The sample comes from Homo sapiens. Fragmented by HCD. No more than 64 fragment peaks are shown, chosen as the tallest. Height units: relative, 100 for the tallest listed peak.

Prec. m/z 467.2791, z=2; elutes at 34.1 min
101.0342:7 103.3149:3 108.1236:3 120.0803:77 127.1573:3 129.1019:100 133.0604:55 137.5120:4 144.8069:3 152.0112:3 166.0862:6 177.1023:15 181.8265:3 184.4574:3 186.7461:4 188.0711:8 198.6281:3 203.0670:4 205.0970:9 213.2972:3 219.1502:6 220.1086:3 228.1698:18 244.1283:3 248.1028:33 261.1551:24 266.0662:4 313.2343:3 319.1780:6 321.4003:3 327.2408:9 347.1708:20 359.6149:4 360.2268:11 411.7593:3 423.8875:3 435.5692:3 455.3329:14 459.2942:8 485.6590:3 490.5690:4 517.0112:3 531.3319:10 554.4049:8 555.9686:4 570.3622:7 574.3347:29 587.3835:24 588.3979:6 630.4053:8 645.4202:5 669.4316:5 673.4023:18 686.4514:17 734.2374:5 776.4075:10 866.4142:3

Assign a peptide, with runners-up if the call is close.
[+43.0058]-GFVKVVKN
Assignment confidence: 99%

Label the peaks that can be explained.
101.03,b1
120.08,imm(F)
133.06,y1
220.11,a2
228.17,internal VK
244.13,y2-NH3
248.10,b2
261.16,y2
319.18,a3
327.24,internal VKV
347.17,b3
360.23,y3
455.33,internal KVVK
459.29,y4
570.36,y5-NH3
574.33,b5
587.38,y5
669.43,y6-NH3
673.40,b6
686.45,y6

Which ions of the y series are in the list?
y1, y2, y3, y4, y5 and y6.